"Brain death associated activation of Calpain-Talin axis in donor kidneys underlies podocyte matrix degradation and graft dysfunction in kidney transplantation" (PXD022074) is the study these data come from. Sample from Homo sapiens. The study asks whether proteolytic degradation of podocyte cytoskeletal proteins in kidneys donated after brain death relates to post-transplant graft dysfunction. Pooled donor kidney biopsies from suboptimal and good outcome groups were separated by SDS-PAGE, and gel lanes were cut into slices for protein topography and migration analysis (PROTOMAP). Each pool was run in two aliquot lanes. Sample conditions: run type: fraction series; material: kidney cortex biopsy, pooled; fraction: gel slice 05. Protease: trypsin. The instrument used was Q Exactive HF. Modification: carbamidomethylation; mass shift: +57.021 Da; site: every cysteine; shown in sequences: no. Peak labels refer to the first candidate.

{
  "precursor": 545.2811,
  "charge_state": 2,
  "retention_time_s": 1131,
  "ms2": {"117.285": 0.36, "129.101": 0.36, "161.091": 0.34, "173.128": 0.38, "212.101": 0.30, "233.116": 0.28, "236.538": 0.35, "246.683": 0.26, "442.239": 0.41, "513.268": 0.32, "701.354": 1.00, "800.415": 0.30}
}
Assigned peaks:
129.10  y1-H2O
161.09  a2
442.24  y4
513.27  y5
701.35  y7
800.42  y8
Peptide call: TSTVSTAHASK
Match probability: 90%
Modifications: none | Theoretical neutral mass: 1088.5462 Da | Precursor error: +1.3 ppm | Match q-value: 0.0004 | Residues whose order the peaks leave open: T1-T3, S5-T6, H8-K11